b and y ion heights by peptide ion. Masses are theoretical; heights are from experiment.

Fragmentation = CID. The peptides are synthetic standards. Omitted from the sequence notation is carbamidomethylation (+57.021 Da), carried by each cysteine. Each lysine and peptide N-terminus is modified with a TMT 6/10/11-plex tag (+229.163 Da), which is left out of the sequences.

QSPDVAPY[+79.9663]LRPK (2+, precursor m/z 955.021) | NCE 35
358.23 / 20% b1
376.28 / 17% y1
445.26 / 26% b2
473.33 / 15% y2
541.80 / 1% y6²⁺
542.31 / 7% b3
577.32 / 3% y7²⁺
626.85 / 3% y8²⁺
629.43 / 9% y3
657.34 / 100% b4
684.37 / 4% y9²⁺
718.86 / 5% b10²⁺
732.89 / 8% y10²⁺
742.51 / 5% y4
756.41 / 42% b5
767.39 / 4% b11²⁺
776.41 / 6% y11²⁺
827.45 / 76% b6
924.50 / 35% b7
985.54 / 9% y5
1082.60 / 60% y6
1153.63 / 39% y7
1167.53 / 2% b8
1252.70 / 64% y8
1280.61 / 6% b9
1367.73 / 17% y9
1436.71 / 12% b10
1464.78 / 23% y10
1533.77 / 6% b11
1551.81 / 9% y11

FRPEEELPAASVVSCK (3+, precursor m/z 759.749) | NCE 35
268.66 / 1% y2²⁺
312.17 / 1% y3²⁺
361.71 / 2% y4²⁺
376.28 / 20% y1
377.24 / 4% b1
380.22 / 4% b4²⁺
444.74 / 4% b5²⁺
509.26 / 15% b6²⁺
525.79 / 1% y8²⁺
533.34 / 2% b2
536.31 / 33% y2
565.81 / 19% b7²⁺
574.32 / 5% y9²⁺
614.33 / 18% b8²⁺
623.34 / 100% y3
630.39 / 2% b3
649.85 / 28% b9²⁺
685.37 / 40% b10²⁺
695.38 / 2% y11²⁺
722.41 / 100% y4
728.89 / 53% b11²⁺
778.42 / 58% b12²⁺
821.48 / 18% y5
827.95 / 91% b13²⁺
871.47 / 35% b14²⁺
872.95 / 6% y14²⁺
888.48 / 2% b5
908.51 / 27% y6
951.49 / 8% b15²⁺
979.54 / 9% y7
1017.52 / 7% b6
1050.58 / 5% y8
1130.60 / 27% b7
1147.63 / 11% y9
1260.72 / 2% y10
1298.69 / 3% b9
1369.73 / 5% b10
1456.76 / 2% b11
1555.83 / 3% b12

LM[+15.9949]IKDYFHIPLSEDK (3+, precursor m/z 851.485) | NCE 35
376.28 / 9% y1
491.30 / 2% y2
538.33 / 7% b5²⁺
619.86 / 3% b6²⁺
620.35 / 3% y3
693.40 / 6% b7²⁺
707.38 / 4% y4
739.40 / 5% y10²⁺
761.93 / 32% b8²⁺
796.91 / 3% y11²⁺
818.47 / 100% b9²⁺
917.51 / 62% y6
923.54 / 3% b11²⁺
1030.60 / 5% y7
1031.58 / 4% b13²⁺
1075.66 / 2% b5
1089.09 / 9% b14²⁺
1105.60 / 2% y14²⁺
1167.66 / 4% y8
1314.73 / 1% y9
1385.79 / 2% b7
1477.79 / 3% y10

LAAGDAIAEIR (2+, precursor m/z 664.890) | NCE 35
288.20 / 83% y2
343.25 / 37% b1
414.29 / 30% b2
417.25 / 3% y3
458.25 / 1% y9²⁺
485.33 / 22% b3
488.28 / 6% y4
493.77 / 7% y10²⁺
542.35 / 9% b4
601.37 / 6% y5
657.38 / 84% b5
672.40 / 100% y6
728.41 / 38% b6
787.43 / 4% y7
841.50 / 34% b7
844.45 / 23% y8
912.54 / 24% b8
915.49 / 29% y9
986.53 / 55% y10
1041.58 / 95% b9
1154.66 / 13% b10

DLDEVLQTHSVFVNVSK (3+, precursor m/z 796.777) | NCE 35
573.31 / 4% b3
676.42 / 100% y4
807.42 / 28% b12²⁺
843.99 / 7% y13²⁺
856.96 / 22% b13²⁺
908.51 / 4% y14²⁺
914.50 / 58% b6
922.56 / 52% y6
966.03 / 1% y15²⁺
1007.03 / 5% b16²⁺
1021.62 / 19% y7
1022.57 / 11% y16²⁺
1042.56 / 14% b7
1108.66 / 24% y8
1143.61 / 13% b8
1245.72 / 3% y9
1280.67 / 1% b9
1346.76 / 2% y10

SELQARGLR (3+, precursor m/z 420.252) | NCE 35
173.12 / 1% y3²⁺
175.12 / 16% y1
251.17 / 2% y4²⁺
286.68 / 8% y5²⁺
288.20 / 3% y2
317.20 / 12% b1
345.22 / 23% y3
350.71 / 3% y6²⁺
407.26 / 100% y7²⁺
446.24 / 85% b2
457.77 / 14% b6²⁺
471.78 / 11% y8²⁺
486.28 / 17% b7²⁺
501.33 / 1% y4
542.82 / 48% b8²⁺
559.33 / 38% b3
572.36 / 2% y5
687.39 / 10% b4
758.42 / 2% b5

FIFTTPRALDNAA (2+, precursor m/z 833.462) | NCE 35
377.24 / 13% b1
490.32 / 11% b2
546.82 / 4% b7²⁺
574.28 / 2% y6
582.34 / 1% b8²⁺
637.39 / 8% b3
638.88 / 5% b9²⁺
645.35 / 1% y12²⁺
696.40 / 100% b10²⁺
730.38 / 1% y7
738.44 / 7% b4
753.42 / 14% b11²⁺
788.94 / 11% b12²⁺
827.44 / 1% y8
839.49 / 4% b5
928.48 / 4% y9
1029.53 / 8% y10
1092.64 / 2% b7
1176.60 / 15% y11
1289.68 / 9% y12

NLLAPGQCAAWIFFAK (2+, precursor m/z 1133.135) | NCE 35
344.21 / 9% b1
376.28 / 4% y1
447.31 / 5% y2
457.30 / 22% b2
570.38 / 41% b3
594.38 / 7% y3
641.42 / 54% b4
741.45 / 18% y4
795.49 / 1% b6
812.93 / 4% y12²⁺
848.45 / 1% y13²⁺
854.53 / 12% y5
923.55 / 5% b7
1040.61 / 13% y6
1083.58 / 3% b8
1111.65 / 7% y7
1154.62 / 3% b9
1182.69 / 5% y8
1225.66 / 9% b10
1342.72 / 9% y9
1411.74 / 8% b11
1470.78 / 3% y10
1524.82 / 9% b12
1527.80 / 4% y11
1624.85 / 100% y12
1671.89 / 5% b13
1695.89 / 28% y13
1808.97 / 8% y14
1818.96 / 3% b14
1889.99 / 4% b15
1922.06 / 2% y15

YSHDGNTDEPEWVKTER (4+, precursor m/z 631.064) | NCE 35
304.16 / 1% y2
309.17 / 29% b3²⁺
366.68 / 68% b4²⁺
381.74 / 6% y4²⁺
393.23 / 8% b1
395.19 / 37% b5²⁺
405.21 / 4% y3
425.24 / 9% y8³⁺
431.27 / 6% y5²⁺
452.21 / 64% b6²⁺
480.27 / 29% b2
502.74 / 17% b7²⁺
524.31 / 56% y6²⁺
540.28 / 3% y11³⁺
560.25 / 71% b8²⁺
588.83 / 9% y7²⁺
597.30 / 2% y13³⁺
617.32 / 35% b3
624.77 / 7% b9²⁺
637.36 / 77% y8²⁺
673.30 / 3% b10²⁺
681.33 / 2% y15³⁺
701.88 / 100% y9²⁺
706.35 / 5% b14³⁺
732.35 / 11% b4
737.82 / 15% b11²⁺
740.03 / 1% b15³⁺
759.39 / 100% y10²⁺
762.47 / 4% y4
783.05 / 19% b16³⁺
789.37 / 10% b5
809.92 / 81% y11²⁺
830.86 / 2% b12²⁺
861.54 / 2% y5
866.94 / 39% y12²⁺
895.45 / 70% y13²⁺
903.42 / 3% b6
952.96 / 38% y14²⁺
1047.61 / 2% y6
1119.49 / 3% b8
1248.53 / 3% b9
1273.71 / 1% y8